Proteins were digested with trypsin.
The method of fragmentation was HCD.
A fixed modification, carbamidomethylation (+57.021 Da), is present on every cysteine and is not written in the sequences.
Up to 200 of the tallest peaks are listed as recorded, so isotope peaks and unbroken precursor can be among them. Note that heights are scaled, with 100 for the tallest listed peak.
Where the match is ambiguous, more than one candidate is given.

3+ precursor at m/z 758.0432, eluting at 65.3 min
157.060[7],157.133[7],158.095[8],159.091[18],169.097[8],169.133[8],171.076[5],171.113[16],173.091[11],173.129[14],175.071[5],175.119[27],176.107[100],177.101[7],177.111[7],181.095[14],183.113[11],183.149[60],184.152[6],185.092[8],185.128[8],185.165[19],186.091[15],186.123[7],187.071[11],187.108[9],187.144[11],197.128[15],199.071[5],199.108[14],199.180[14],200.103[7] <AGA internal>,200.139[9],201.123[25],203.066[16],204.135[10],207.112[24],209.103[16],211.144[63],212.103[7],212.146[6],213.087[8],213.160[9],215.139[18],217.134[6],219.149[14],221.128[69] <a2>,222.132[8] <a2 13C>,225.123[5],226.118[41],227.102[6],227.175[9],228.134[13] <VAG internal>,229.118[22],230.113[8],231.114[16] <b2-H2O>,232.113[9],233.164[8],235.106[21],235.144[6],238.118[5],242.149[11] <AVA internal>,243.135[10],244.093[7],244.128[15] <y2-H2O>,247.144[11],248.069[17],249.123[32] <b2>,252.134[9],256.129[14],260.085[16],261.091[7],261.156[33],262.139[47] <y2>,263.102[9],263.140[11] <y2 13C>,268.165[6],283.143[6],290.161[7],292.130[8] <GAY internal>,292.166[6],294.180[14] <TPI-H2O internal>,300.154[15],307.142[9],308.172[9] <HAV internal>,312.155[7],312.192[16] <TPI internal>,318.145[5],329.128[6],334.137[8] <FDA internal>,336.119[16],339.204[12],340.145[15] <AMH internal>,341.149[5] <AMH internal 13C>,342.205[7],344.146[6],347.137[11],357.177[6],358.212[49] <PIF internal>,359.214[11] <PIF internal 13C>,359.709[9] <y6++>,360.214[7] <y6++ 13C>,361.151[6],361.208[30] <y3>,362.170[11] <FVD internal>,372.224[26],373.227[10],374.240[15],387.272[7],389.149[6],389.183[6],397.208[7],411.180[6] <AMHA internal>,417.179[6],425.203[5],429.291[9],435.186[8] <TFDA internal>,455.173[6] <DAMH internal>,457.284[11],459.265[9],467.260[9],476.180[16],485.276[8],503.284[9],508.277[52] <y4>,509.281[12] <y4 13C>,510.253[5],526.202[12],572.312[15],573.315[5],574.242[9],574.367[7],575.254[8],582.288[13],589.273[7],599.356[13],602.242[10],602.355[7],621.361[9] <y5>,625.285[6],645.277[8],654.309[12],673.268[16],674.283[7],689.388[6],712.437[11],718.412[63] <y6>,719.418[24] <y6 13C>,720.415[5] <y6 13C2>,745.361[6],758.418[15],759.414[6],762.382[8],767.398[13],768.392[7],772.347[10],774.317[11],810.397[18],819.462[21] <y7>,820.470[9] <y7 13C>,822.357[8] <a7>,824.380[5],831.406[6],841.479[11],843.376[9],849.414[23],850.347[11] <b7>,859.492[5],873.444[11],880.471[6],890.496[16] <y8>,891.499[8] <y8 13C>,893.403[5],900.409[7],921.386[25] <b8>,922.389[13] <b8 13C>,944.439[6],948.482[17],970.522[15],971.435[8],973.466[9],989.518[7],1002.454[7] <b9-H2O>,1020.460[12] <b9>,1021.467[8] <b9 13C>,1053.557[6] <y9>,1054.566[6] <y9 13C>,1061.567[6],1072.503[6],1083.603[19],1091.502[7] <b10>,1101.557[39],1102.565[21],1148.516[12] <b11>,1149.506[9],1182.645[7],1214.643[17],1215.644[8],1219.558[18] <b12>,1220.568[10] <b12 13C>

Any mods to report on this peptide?
Negative.

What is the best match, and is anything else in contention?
{"FTFDAMHAVAGAYATPIFVDK": "99%"}